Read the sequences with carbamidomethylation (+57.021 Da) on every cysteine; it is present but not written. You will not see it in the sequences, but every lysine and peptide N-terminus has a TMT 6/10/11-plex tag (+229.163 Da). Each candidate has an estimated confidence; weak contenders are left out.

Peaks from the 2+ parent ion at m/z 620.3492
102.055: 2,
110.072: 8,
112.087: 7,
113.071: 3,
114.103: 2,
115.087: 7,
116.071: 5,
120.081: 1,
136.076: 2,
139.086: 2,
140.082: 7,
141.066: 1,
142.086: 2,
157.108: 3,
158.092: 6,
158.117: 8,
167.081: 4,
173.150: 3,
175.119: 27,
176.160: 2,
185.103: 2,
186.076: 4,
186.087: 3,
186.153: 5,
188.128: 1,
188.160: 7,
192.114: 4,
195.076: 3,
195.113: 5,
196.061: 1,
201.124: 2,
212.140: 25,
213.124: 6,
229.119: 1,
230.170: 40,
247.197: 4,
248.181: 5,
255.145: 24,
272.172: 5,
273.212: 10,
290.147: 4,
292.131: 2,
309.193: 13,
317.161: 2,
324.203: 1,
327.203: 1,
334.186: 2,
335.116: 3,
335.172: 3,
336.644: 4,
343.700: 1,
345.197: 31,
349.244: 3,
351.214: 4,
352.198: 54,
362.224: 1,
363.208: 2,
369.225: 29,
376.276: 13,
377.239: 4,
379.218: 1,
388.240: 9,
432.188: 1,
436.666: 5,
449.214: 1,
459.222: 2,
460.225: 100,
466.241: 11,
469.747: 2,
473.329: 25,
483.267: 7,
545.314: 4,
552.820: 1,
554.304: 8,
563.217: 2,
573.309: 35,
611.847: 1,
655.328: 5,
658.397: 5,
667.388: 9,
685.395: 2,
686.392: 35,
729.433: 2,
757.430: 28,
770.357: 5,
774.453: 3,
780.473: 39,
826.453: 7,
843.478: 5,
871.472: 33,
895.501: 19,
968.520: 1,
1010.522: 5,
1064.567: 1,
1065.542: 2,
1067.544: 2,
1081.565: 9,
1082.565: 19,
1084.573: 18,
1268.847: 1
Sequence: DDILANPPR, probability 99%
PTMs: only the fixed ones; Molecular formula: C51[13C]4H91N14[15N]O17; Calculated monoisotopic mass: 1238.6822 Da; Precursor mass error: +1.3 ppm; Explained intensity: 64%; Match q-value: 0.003; From protein: Collagen alpha-1(XVIII) chain (Col18a1, P39061); Protein positions: 1552-1560; Taxon: Mus musculus; Neutral mass: 1238.684 Da; Cleavage: one end was not made by the enzyme; Residues whose order the peaks leave open: none
Interpreted peaks: 112.09 is imm R-NH3, 157.11 is y1-H2O, 158.09 is y1-NH3, 175.12 is y1, 186.09 is internal AN, 195.11 is internal PP, 201.12 is internal DI-CO, 229.12 is internal DI, 230.17 is cleaved tag, 255.15 is y2-NH3, 272.17 is y2, 345.20 is b1, 351.21 is y3-H2O, 352.20 is y3-NH3, 369.23 is y3, 460.23 is b2, 466.24 is y4-NH3, 483.27 is y4, 545.31 is a3, 554.30 is y5, 573.31 is b3, 658.40 is a4, 667.39 is y6, 686.39 is b4, 729.43 is a5, 757.43 is b5, 780.47 is y7, 843.48 is a6, 871.47 is b6, 895.50 is y8, 968.52 is b7

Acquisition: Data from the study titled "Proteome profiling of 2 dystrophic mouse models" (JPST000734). The sample is from Mus musculus. Recorded for this sample: strain: C57BL/6 background; material: tibialis anterior muscle; health: mixed: healthy and Duchenne muscular dystrophy models; time: 80 weeks of age; multiplexed genotypes: wild type, mdx, mdx52 (3 mice each); fraction: IEF fraction 19. The proteins were cleaved with trypsin. Which instrument and fragmentation? Q Exactive and HCD.